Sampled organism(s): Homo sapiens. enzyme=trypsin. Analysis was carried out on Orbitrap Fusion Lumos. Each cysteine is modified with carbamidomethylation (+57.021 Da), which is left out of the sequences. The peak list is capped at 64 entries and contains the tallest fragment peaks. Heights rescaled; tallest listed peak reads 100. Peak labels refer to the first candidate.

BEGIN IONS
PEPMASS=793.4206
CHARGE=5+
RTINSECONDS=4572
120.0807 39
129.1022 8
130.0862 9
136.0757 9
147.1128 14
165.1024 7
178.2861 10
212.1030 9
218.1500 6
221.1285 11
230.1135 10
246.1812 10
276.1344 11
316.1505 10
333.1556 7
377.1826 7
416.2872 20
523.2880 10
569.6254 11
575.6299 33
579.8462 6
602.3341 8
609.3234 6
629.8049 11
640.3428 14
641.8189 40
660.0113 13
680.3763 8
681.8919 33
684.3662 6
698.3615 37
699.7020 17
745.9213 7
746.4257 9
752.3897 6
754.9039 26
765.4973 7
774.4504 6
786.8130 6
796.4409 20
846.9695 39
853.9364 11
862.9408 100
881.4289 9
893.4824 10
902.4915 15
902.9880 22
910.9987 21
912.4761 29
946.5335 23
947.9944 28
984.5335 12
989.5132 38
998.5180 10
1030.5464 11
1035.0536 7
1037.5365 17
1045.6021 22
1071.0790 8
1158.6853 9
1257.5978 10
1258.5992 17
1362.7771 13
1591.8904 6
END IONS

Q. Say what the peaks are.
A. {"147.1128": "y1", "246.1812": "y2", "416.2872": "y4", "774.4504": "y7", "946.5335": "y9", "1045.6021": "y10", "1158.6853": "y11", "579.8462": "y11++", "1362.7771": "y13", "681.8919": "y13++", "745.9213": "y14++", "1591.8904": "y15", "796.4409": "y15++", "846.9695": "y16++", "910.9987": "y17++", "984.5335": "y18++", "1035.0536": "y19++", "640.3428": "b6", "893.4824": "b9", "1030.5464": "b10", "641.8189": "b12++", "698.3615": "b13++", "754.9039": "b14++", "862.9408": "b16++", "575.6299": "b16+++", "912.4761": "b17++", "947.9944": "b18++", "998.5180": "b19++", "129.1022": "y1-H2O", "130.0862": "y1-NH3", "902.4915": "y17-NH3++", "212.1030": "b4-NH3++", "853.9364": "b16-H2O++", "989.5132": "b19-H2O++", "230.1135": "int QT", "276.1344": "int FQ", "316.1505": "int TDV", "333.1556": "int QGF", "377.1826": "int TFQ", "120.0807": "immonium F", "746.4257": "y14++ isotope", "902.9880": "y17-NH3++ isotope"}

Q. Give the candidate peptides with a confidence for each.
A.
1) RGPESLPVGHHDIITDVATFQTTQGFIVTASRDGIVK, 99%

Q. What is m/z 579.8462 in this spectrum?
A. m/z 579.8462 = y11++; the last 11 residues (IVTASRDGIVK), charge 2+.

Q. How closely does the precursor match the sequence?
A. Calc. m/z 793.4203, error +0.4 ppm.

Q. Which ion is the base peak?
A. The identity of the m/z 862.9408 peak is b16++: the first 16 residues (RGPESLPVGHHDIITD), charge 2+.